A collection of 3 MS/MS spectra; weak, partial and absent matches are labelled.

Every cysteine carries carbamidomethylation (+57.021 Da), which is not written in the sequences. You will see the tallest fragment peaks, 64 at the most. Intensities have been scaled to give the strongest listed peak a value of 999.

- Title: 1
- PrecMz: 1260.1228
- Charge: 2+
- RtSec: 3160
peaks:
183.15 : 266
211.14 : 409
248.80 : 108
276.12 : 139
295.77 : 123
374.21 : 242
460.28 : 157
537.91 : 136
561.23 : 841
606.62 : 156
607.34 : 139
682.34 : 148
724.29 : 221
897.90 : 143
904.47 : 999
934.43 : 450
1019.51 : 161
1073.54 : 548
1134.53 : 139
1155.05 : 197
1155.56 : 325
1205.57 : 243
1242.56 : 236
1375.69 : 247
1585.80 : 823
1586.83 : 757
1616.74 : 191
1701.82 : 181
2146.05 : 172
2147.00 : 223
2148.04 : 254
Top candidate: PLYPGGSFDPLGLADDPEAFAELK
Estimated probability: 90%
Not ruled out: none found
Elemental formula: C117H171N25O37 | Cleavage: one end was not made by the enzyme
What each peak is:
ion	m/z
a(2)+	183.15
b(2)+	211.14
b(3)+	374.21
y(4)+	460.28
int(PGGSFD)	561.23
y(5)+	607.34
y(8)+	904.47
b(9)+	934.43
y(9)+	1019.51
y(21)++	1073.54
y(10)+	1134.53
y(22)++	1155.05
y(22)++ iso1	1155.56
y(11)+	1205.57
y(13)+	1375.69
y(15)+	1585.80
y(21)+	2146.05

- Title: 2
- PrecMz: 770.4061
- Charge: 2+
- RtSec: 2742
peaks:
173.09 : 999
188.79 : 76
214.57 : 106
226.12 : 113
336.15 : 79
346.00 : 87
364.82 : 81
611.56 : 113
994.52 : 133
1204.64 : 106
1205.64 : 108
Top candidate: VAGGPLGEVVDPLYPG
Estimated probability: 60%
Not ruled out: none found
What each peak is:
ion	m/z
y(2)+	173.09
y(3)+	336.15
b(11)+	994.52
b(13)+	1204.64
b(13)+ iso1	1205.64

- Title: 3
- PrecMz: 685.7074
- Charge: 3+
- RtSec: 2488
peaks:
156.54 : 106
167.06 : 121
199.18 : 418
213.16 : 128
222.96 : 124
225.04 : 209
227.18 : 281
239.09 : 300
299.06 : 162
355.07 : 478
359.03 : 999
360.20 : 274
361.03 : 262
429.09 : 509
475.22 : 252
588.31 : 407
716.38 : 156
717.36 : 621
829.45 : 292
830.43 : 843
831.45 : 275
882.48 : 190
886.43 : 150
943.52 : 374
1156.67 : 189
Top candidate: ILTATVDNANVLLQ[+0.9840]IDNAR
Estimated probability: 90%
Not ruled out: none found
Elemental formula: C88H151N25O31 | Protein: Keratin, type I cytoskeletal 14 (KRT14, P02533)
What each peak is:
ion	m/z
a(2)+	199.18
int(VL)	213.16
b(2)+	227.18
y(3)+	360.20
y(4)+	475.22
y(5)+	588.31
y(6)+	717.36
y(7)+	830.43
y(8)+	943.52

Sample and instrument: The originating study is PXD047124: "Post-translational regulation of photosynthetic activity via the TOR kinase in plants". The sample was prepared from Nicotiana benthamiana. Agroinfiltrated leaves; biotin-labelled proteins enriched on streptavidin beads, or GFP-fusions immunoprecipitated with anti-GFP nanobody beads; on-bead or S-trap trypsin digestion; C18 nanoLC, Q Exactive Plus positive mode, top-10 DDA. The digestion used trypsin. Fragmented using HCD.